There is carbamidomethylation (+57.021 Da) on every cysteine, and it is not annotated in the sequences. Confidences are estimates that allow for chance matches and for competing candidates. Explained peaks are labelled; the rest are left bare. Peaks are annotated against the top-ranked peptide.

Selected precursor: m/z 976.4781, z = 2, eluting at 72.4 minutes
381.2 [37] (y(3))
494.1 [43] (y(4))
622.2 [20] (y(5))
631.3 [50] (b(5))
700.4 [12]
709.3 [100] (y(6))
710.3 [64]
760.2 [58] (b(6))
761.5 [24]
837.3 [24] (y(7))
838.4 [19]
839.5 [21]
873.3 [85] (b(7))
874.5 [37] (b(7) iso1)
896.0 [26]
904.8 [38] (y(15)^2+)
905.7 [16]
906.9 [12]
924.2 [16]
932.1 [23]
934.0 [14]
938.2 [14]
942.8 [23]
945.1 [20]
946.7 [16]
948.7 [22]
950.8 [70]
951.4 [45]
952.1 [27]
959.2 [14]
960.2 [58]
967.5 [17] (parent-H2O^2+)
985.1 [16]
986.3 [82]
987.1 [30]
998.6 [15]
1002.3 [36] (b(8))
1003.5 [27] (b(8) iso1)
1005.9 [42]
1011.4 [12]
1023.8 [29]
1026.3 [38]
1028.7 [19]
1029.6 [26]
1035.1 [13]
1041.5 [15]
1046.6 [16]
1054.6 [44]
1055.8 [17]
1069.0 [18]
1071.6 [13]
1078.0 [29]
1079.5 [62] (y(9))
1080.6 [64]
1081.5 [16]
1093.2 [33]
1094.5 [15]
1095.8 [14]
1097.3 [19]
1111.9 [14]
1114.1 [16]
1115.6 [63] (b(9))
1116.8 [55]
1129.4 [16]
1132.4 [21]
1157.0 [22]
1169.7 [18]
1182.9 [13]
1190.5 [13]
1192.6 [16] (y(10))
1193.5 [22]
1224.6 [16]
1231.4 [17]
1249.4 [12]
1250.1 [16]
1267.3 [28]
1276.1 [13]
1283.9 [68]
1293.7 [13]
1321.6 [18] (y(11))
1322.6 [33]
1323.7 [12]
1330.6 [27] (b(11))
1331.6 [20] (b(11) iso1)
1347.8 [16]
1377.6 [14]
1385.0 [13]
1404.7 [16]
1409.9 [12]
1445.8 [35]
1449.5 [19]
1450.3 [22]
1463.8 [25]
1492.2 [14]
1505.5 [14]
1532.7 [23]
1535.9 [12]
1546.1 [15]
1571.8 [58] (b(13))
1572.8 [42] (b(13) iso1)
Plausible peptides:
1. (carb)-TMQNLEIELQSQLSM(ox)K | 0.90
PTMs: carbamylation on the N-terminus and oxidation on M15 | Chemical formula: C80H138N22O30S2 | Monoisotopic mass: 1950.9391 Da | Error: +1.3 ppm | Matched intensity: 32% | Cleavages seen: 10 of 15 | Neutral mass: 1950.942 Da | Order taken from the database: M2-L5, S14-K16

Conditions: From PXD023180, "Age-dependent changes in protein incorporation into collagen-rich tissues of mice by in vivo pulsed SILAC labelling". Species sampled: Mus musculus. Recorded for this sample: treatment: pulsed SILAC heavy lysine diet. Enzyme used for proteolysis: trypsin. Peptide fragmentation: CID. Fragments were measured at unit resolution, so match them within 0.5 m/z.